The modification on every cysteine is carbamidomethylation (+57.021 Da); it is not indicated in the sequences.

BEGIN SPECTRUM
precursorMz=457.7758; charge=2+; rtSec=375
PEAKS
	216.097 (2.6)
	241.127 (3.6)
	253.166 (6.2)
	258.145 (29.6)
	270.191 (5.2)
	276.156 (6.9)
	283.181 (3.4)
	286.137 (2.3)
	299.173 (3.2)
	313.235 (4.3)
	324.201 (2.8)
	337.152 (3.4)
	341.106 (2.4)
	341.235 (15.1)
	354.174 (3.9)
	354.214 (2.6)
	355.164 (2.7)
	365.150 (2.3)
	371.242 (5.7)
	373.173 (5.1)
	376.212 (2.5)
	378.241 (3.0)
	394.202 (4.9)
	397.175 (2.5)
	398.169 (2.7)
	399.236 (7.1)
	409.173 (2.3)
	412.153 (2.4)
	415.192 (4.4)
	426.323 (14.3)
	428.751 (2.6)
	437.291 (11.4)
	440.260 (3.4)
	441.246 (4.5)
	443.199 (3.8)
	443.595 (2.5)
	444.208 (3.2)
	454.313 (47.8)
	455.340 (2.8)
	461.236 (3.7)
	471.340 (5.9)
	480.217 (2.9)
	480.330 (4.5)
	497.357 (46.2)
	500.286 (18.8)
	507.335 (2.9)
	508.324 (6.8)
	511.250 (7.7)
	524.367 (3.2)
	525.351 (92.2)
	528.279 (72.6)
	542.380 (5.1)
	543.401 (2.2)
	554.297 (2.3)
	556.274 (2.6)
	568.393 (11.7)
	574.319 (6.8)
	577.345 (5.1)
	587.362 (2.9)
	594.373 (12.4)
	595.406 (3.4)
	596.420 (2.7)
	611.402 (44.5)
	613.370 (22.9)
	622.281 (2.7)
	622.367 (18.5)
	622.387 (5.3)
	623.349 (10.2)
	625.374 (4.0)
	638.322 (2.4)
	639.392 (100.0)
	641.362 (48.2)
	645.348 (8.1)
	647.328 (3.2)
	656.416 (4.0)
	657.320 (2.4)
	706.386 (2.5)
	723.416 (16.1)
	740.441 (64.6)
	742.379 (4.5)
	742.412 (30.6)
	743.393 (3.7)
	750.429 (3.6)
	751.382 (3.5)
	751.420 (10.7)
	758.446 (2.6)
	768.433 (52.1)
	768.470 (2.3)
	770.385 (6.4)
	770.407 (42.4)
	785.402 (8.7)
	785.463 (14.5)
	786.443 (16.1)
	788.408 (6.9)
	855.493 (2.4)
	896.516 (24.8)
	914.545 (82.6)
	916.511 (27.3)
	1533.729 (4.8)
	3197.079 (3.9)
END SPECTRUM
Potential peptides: {"RLALANEK": "almost certain, 99%"}
Molecular formula: C39H71N13O12; Cleavages seen: 7 of 7; Order not fixed by the main ion series: none
Annotation: y2 (276.16), y4 (461.24), y5 (574.32), y6 (645.35), y7 (758.45), b2 (270.19), b3 (341.24), b4 (454.31), b5 (525.35), b6 (639.39), b7 (768.43), y2-H2O (258.15), y3-NH3 (373.17), y4-NH3 (444.21), y7-H2O (740.44), b2-NH3 (253.17), b3-NH3 (324.20), b4-NH3 (437.29), b5-H2O (507.34), b5-NH3 (508.32), b6-NH3 (622.37), b7-H2O (750.43), b7-NH3 (751.42), b7-NH3²⁺ (376.21), a3 (313.24), a5 (497.36), a6 (611.40), precursor (914.55), int LAN (299.17)

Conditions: Source organism: Adineta vaga. Experimental condition: material: whole animal soluble protein extract. The digest was prepared with trypsin. Instrument of acquisition: timsTOF Pro.